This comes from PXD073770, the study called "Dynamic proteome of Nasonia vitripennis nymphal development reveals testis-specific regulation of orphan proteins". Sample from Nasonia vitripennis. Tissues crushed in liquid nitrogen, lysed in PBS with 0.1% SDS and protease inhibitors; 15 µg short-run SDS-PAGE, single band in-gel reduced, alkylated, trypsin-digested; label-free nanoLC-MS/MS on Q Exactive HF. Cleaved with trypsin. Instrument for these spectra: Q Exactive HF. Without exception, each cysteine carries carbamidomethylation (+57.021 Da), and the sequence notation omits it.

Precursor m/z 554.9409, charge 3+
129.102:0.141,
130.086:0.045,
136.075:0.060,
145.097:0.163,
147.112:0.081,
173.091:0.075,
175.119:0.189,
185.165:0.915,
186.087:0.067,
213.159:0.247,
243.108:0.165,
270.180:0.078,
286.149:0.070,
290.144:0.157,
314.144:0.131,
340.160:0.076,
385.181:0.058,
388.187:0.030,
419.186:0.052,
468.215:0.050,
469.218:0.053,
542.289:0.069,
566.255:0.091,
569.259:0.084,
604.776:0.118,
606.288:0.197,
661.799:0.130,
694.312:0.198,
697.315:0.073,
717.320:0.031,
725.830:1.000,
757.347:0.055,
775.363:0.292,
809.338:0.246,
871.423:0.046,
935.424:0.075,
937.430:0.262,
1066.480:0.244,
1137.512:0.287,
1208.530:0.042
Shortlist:
- IVGANAAEKDQFEDR (prob. 0.99)
Mods: none
Molecular formula: C70H111N21O26
Calculated monoisotopic mass: 1661.8009 Da
Explained intensity: 79%
Cleavages seen: 14 of 14
Protein match: Glycerol-3-phosphate dehydrogenase [NAD(+)] (A0A7M7H7T6)
Organism: Nasonia vitripennis
Measured neutral mass: 1661.801 Da
Order taken from the database: none
Annotation: 175.119 [y1], 290.144 [y2], 419.186 [y3], 566.255 [y4], 694.312 [y5], 809.338 [y6], 937.430 [y7], 469.218 [y7^2], 1066.480 [y8], 1137.512 [y9], 569.259 [y9^2], 604.776 [y10^2], 661.799 [y11^2], 697.315 [y12^2], 725.830 [y13^2], 775.363 [y14^2], 213.159 [b2], 270.180 [b3], 717.320 [y13-17^2], 185.165 [a2], 186.087 [int(AN)], 243.108 [int(GAN)], 314.144 [int(GANA)]